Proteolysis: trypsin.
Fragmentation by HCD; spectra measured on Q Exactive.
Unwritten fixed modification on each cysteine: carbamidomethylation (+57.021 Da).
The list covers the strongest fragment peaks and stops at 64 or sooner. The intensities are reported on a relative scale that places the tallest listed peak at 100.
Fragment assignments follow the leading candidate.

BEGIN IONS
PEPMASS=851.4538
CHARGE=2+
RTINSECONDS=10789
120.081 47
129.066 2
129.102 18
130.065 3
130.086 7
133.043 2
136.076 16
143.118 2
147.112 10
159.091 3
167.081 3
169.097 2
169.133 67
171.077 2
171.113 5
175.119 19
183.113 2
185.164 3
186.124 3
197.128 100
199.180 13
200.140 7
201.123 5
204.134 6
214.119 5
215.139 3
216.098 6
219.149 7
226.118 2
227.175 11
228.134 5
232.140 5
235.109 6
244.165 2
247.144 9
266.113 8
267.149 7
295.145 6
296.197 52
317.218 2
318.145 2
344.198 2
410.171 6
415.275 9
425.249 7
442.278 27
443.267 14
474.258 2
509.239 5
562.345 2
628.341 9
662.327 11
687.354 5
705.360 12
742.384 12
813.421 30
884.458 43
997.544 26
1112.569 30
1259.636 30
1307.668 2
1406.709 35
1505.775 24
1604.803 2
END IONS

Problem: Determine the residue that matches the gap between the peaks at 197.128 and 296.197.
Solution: Peak-to-peak difference 99.069; matches valine (V), residue mass 99.068.

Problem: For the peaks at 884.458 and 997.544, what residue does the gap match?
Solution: The observed gap, 113.086, agrees with the residue mass of leucine or isoleucine (L/I), 113.084.

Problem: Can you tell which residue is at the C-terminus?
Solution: Arginine (R)

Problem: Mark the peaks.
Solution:
| m/z | ion |
|---|---|
| 120.08 | Imm-F |
| 143.12 | int. LG-CO |
| 169.13 | a2 |
| 171.11 | int. LG |
| 175.12 | y1 |
| 197.13 | b2 |
| 219.15 | int. VF-CO |
| 232.14 | y2 |
| 247.14 | int. VF |
| 267.15 | int. FF-CO |
| 295.15 | int. FF |
| 296.20 | b3 |
| 410.17 | int. FFD |
| 442.28 | y4 |
| 443.27 | b4 |
| 509.24 | int. VFFD |
| 628.34 | y6 |
| 687.35 | b6-H2O |
| 705.36 | b6 |
| 742.38 | y7 |
| 813.42 | y8 |
| 884.46 | y9 |
| 997.54 | y10 |
| 1112.57 | y11 |
| 1259.64 | y12 |
| 1406.71 | y13 |
| 1505.78 | y14 |

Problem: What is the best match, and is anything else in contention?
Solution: PVVFFDIAANGEPLGR
How sure: 0.99

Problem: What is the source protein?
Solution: Peptidyl-prolyl cis-trans isomerase (PPIA, B5G3G8), residues 22 to 37; the same sequence is also encoded elsewhere (other genes: 3).

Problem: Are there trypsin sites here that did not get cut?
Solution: Missed cleavages: none.